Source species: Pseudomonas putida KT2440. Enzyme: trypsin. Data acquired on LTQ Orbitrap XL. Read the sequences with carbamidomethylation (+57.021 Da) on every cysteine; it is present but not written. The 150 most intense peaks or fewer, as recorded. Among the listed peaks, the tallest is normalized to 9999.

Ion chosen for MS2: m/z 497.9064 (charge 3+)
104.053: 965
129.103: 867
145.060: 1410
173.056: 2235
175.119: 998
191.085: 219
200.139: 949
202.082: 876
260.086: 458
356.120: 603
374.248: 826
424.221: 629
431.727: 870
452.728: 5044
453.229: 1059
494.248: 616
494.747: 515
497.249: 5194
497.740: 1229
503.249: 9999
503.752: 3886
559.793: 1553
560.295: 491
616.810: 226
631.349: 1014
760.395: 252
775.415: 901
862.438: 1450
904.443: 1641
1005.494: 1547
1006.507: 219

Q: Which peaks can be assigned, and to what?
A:
m/z 175.119: y1
m/z 374.248: y3
m/z 631.349: y5
m/z 760.395: y6
m/z 424.221: y7(2+)
m/z 904.443: y8
m/z 452.728: y8(2+)
m/z 1005.494: y9
m/z 503.249: y9(2+)
m/z 559.793: y10(2+)
m/z 616.810: y11(2+)
m/z 173.056: b2
m/z 260.086: b3
m/z 494.248: y9-H2O(2+)
m/z 356.120: b4-H2O
m/z 145.060: a2
m/z 200.139: internal AK
m/z 202.082: internal SN
m/z 453.229: y8(2+) 13C
m/z 494.747: y9-H2O(2+) 13C
m/z 503.752: y9(2+) 13C
m/z 560.295: y10(2+) 13C

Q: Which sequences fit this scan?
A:
1) DGSNITGSEQEAKR [99%]

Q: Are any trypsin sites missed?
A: The missed-cleavage count is 1, with no cut after K13.

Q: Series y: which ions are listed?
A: y1, y3, y5, y6, y7, y8, y9, y10 and y11.